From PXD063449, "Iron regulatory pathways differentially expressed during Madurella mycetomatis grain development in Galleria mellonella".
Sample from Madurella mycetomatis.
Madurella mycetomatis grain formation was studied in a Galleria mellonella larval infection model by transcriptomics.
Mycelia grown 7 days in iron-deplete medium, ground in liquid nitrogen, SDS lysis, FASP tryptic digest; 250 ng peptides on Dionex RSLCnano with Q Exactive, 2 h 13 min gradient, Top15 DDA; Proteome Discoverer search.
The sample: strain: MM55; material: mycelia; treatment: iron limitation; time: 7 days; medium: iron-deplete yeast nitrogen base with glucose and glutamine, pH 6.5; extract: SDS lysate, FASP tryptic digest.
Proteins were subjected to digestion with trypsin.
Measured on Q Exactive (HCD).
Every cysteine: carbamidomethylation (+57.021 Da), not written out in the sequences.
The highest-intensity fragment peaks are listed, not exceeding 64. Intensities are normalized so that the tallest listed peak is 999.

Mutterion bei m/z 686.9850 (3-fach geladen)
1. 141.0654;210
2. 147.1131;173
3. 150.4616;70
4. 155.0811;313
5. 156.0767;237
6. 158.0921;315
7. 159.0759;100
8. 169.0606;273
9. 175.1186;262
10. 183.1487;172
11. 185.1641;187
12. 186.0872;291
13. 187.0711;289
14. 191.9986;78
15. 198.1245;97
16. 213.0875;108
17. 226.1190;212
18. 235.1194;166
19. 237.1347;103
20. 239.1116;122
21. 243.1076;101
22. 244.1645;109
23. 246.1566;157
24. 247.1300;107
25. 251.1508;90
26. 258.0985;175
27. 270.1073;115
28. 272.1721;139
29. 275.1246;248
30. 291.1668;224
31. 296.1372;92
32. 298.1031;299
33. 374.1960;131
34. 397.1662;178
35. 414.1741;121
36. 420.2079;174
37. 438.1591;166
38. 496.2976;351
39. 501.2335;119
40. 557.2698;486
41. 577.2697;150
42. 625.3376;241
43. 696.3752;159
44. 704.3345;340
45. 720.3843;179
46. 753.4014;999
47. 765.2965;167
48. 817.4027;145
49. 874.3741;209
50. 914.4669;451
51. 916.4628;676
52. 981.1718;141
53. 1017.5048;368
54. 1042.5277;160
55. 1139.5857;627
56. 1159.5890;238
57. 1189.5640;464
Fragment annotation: 147.1131 = y1 +K | 291.1668 = y3 +GS | 420.2079 = y4 +E | 557.2698 = y5 +H | 704.3345 = y6 +F | 914.4669 = y8 +PI | 1042.5277 = y10 +GA | 1139.5857 = y11 +P | 187.0711 = b2 +EG | 169.0606 = b2-18 | 298.1031 = b3-18 | 765.2965 = b7-18 | 159.0759 = a2 | 226.1190 = PGA internal | 374.1960 = VHH internal | 397.1662 = CVH internal | 414.1741 = FHE internal
Proposed sequence: EGEACVHHPGAPIFHEGSK
Confidence: 0.99
Mods: only the fixed ones | Molecular formula: C89H131N27O28S | Calculated monoisotopic mass: 2057.9378 Da | Intensity explained: 34% | Bonds covered: 9 of 18 | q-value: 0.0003 | Protein: Cysteine and histidine-rich domain-containing protein (MMYC01_202853, A0A175W909) | Position in protein: 141-159